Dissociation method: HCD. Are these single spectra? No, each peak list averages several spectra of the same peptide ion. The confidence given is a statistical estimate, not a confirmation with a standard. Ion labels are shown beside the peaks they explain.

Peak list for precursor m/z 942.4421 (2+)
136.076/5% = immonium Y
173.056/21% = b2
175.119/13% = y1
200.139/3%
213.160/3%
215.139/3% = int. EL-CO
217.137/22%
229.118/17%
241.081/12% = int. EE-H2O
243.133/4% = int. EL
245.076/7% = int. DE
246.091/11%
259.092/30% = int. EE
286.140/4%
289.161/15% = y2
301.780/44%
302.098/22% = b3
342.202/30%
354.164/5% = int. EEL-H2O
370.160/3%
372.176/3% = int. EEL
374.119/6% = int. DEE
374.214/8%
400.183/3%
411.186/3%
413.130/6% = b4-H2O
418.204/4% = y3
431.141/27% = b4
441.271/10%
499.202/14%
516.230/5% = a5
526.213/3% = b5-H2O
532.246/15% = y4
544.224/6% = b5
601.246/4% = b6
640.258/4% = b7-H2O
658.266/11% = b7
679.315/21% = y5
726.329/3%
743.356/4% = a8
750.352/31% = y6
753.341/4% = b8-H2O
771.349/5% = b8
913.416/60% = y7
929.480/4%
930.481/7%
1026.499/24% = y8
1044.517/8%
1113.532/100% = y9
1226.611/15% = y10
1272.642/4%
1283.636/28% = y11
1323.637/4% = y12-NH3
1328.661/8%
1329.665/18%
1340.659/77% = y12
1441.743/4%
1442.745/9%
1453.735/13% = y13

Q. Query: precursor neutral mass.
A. Using (m/z − 1.00728) × 2, the mass is 1882.870 Da.

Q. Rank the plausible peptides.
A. GDEELGGISIYAFNENR (0.99)

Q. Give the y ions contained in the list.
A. y1, y2, y3, y4, y5, y6, y7, y8, y9, y10, y11, y12 and y13.